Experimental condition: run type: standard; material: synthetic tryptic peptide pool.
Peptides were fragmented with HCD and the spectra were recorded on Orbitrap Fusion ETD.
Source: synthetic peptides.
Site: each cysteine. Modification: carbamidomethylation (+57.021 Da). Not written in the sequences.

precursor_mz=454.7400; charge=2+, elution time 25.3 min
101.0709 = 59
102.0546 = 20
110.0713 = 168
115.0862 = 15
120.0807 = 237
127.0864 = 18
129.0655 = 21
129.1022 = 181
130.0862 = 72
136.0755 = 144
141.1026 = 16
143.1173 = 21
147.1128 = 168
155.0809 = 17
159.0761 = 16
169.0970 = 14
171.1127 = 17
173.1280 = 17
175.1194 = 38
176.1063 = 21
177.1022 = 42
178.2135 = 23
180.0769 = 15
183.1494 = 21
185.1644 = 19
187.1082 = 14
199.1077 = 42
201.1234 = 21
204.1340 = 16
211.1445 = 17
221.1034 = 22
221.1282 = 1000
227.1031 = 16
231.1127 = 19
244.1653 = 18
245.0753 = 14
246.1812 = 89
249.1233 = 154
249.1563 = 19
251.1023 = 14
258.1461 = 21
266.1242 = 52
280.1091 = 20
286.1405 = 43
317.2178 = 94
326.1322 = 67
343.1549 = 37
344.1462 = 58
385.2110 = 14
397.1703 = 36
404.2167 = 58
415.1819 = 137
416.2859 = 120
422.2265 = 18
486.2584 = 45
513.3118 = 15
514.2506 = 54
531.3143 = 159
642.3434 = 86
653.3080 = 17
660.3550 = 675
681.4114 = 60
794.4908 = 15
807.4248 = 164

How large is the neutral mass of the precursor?
907.465 Da. Working: subtract the proton mass 1.00728 from the m/z, then multiply by 2.

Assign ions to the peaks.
{"y1": 147.1128, "y2": 246.1812, "y3": 317.2178, "y4": 416.2859, "y5": 531.3143, "y6": 660.3550, "y7": 807.4248, "y7^2": 404.2167, "b2": 249.1233, "y1-H2O": 129.1022, "y1-NH3": 130.0862, "y6-H2O": 642.3434, "b2-H2O": 231.1127, "a2": 221.1282, "int(VA-CO)": 143.1173, "int(VA)": 171.1127, "int(ED)": 245.0753, "int(DVA)": 286.1405, "int(EDV-H2O)": 326.1322, "int(EDV)": 344.1462, "int(DVAV)": 385.2110, "int(EDVA)": 415.1819, "imm. E": 102.0546, "imm. F": 120.0807}

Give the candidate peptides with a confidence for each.
TFEDVAVK
Posterior probability: 99%

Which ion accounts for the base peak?
mz=221.1282; ion=a2; description=the first 2 residues (TF), charge 1+, minus CO

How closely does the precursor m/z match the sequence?
We calculate m/z 454.7398, so the error is +0.4 ppm.